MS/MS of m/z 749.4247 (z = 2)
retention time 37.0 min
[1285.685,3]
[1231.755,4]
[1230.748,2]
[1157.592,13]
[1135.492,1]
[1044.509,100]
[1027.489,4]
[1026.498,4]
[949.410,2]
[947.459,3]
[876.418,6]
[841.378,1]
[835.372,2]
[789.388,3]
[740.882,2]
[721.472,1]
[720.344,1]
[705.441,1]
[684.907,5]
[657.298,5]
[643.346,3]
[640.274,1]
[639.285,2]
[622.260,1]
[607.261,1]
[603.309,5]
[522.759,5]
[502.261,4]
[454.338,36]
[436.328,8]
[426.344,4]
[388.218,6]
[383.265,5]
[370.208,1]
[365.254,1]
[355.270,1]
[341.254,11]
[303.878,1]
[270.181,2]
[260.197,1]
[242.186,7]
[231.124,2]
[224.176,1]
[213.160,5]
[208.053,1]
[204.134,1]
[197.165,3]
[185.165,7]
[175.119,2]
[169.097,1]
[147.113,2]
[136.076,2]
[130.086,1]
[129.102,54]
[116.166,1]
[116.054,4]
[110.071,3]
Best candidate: VLKIPASWTNPSGK
Chance of being right: 99%
Other candidates: none in contention
Modifications: none
Mass error: -0.2 ppm
Bonds covered: 11 of 13
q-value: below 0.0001
Species: Homo sapiens
Measured neutral mass: 1496.835 Da
Ions assigned: y1-H2O at 129.102, y1-NH3 at 130.086, y1 at 147.113, internal PA at 169.097, a2 at 185.165, y2 at 204.134, b2 at 213.160, internal LK at 242.186, b3 at 341.254, internal LKI at 355.270, y4-H2O at 370.208, y4 at 388.218, a4 at 426.344, b4-H2O at 436.328, b4 at 454.338, y5 at 502.261, y10(2+) at 522.759, y6 at 603.309, y12(2+) at 643.346, internal PASWTN at 657.298, y7 at 789.388, y8 at 876.418, y9 at 947.459, y10-H2O at 1026.498, y10-NH3 at 1027.489, y10 at 1044.509, y11 at 1157.592, y12 at 1285.685

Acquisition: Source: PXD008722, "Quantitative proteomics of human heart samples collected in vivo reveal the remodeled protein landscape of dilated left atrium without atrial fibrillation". This sample is of Homo sapiens origin. Recorded for this sample: material: right atrium biopsy; clinical group: mitral valve regurgitation; fraction: 6. Proteins were subjected to digestion with trypsin. The instrument in this experiment was Q Exactive; ions were fragmented by HCD.